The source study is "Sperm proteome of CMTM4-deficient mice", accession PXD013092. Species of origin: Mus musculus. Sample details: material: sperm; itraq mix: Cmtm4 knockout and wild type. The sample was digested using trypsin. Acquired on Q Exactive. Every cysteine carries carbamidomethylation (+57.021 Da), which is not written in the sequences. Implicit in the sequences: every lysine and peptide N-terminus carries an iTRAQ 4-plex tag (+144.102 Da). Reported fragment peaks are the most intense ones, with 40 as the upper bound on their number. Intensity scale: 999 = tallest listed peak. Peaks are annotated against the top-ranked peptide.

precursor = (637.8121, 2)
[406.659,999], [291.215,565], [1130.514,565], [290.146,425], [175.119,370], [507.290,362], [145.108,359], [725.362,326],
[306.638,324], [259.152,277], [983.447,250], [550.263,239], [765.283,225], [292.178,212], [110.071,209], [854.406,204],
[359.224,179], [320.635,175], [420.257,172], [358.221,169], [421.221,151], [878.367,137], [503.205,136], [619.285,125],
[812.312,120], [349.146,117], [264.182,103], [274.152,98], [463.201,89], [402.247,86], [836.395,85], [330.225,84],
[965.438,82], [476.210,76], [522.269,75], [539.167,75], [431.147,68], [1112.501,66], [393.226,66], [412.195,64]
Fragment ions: y(1) +K 291.215 | y(2) +E 420.257 | y(3) +S 507.290 | y(5) +SM 725.362 | y(6) +E 854.406 | y(7) +E 983.447 | b(1) +F 292.178 | b(2) +E 421.221 | b(3) +E 550.263 | y(2)-H2O 402.247 | y(6)-H2O 836.395 | y(7)-H2O 965.438 | b(4)-H2O 619.285 | a(1) 264.182 | a(2) 393.226 | a(3) 522.269 | cleaved tag 145.108
Ranked matches:
#1 FEESMSEK	very strong
Calculated mass: 1273.6104 Da
Matched intensity: 41%
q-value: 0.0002
From protein: Golgi apparatus protein 1 (Glg1, Q61543)
Neutral mass: 1273.610 Da